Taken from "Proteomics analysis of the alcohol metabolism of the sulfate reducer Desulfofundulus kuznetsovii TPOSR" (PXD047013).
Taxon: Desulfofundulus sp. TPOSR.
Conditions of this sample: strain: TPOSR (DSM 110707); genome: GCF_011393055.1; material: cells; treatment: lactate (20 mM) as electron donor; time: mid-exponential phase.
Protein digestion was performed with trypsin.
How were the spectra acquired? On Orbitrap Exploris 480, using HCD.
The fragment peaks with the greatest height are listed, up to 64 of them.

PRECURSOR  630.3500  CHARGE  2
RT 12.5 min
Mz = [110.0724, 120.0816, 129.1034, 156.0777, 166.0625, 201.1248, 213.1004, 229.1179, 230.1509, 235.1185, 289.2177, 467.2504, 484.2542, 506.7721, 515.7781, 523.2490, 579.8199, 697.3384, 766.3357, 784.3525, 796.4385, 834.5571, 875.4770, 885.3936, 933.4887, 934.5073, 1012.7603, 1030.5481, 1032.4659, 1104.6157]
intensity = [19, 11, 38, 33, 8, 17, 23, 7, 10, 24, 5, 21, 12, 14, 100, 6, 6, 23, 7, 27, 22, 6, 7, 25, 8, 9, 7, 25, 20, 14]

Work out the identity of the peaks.
156.0777	y1
213.1004	y2
484.2542	y5
796.4385	y8
933.4887	y9
467.2504	y9^2
1030.5481	y10
515.7781	y10^2
579.8199	y11^2
230.1509	b2
934.5073	b9
1104.6157	b11
506.7721	y10-18^2
235.1185	internal PH
110.0724	imm H

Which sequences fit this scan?
* TKPHVNVGTIGH (almost certain, 99%)

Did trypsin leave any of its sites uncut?
Missed cleavages: none.

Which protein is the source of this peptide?
Elongation factor Tu (tuf, A0A1M6M036, Desulfofundulus thermosubterraneus), residues 9 to 20.